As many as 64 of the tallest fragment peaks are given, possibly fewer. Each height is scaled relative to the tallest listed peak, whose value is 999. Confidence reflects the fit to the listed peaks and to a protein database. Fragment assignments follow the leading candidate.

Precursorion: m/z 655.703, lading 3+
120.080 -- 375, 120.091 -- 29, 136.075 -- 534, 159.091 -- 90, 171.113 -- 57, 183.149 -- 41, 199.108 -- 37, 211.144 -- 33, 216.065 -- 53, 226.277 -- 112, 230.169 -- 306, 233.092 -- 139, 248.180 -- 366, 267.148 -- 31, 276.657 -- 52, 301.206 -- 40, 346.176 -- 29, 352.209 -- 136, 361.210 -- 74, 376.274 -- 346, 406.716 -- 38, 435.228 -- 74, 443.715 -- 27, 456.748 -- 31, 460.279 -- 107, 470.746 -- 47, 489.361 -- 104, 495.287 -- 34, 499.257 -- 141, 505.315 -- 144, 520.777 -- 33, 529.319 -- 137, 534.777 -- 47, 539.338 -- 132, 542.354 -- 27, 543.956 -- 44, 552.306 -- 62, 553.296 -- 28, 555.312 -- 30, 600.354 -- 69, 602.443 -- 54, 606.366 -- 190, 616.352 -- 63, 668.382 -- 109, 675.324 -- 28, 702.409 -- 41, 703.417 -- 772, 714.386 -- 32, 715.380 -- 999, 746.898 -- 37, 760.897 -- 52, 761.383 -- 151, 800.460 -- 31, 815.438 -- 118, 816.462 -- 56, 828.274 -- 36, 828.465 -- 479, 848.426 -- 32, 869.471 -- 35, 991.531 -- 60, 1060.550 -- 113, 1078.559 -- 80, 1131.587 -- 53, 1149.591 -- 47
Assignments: 376.274 y1, 505.315 y2, 606.366 y3, 703.417 y4, 352.209 y4^2+, 301.206 b1, 529.319 b3, 600.354 b4, 715.380 b5, 828.465 b6, 991.531 b7, 1078.559 b8, 1149.591 b9, 1060.550 b8-H2O, 1131.587 b9-H2O, 171.113 internal-PT-CO, 183.149 internal-IP-CO, 199.108 internal-PT, 211.144 internal-IP, 136.075 imm(Y), 230.169 whole tag
Plausible peptides:
1) [+229.1629]-ALDADIYSAIPTEK[+229.1629] (prob. 99%)
PTMs: a TMT 6/10/11-plex tag on the N-terminus and a TMT 6/10/11-plex tag on K14
Bonds covered: 12 of 13
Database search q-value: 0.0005
Source protein: RNA ligase 1 (RLIG1, Q8N999)
Residues: 44-57
Residues the ladder does not order: L2-D3

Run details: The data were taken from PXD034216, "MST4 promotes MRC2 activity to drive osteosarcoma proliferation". Sample origin: Homo sapiens. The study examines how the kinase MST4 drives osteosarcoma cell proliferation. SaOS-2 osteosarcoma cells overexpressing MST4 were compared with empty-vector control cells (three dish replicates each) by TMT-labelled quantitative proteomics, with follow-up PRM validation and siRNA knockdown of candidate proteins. Experimental condition: strain: SaOS-2; material: osteosarcoma cells; tmt mix: MST4 overexpression and empty vector control, three replicates each. Digest: trypsin. Fragmentation by HCD; spectra measured on Orbitrap Fusion.